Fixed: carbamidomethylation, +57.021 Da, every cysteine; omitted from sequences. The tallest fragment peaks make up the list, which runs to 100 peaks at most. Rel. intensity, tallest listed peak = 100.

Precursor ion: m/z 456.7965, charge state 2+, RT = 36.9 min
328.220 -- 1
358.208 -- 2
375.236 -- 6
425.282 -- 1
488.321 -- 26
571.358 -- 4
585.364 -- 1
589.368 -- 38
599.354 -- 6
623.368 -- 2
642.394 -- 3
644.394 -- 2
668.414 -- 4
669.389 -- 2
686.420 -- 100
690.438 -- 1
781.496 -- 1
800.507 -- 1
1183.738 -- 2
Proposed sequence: ILPTILSR
Match confidence: fair, 70%
Not ruled out: IIPTILSR, speculative, 30%
The sequence fits with Ile and with Leu.
Labelled peaks (top candidate): y3-NH3 at 358.208; y3 at 375.236; y4 at 488.321; y5-H2O at 571.358; y5 at 589.368; y6-H2O at 668.414; y6-NH3 at 669.389; y6 at 686.420; y7-H2O at 781.496

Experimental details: The sample comes from Flavobacterium johnsoniae. The protease here was trypsin. These spectra were measured on timsTOF Pro.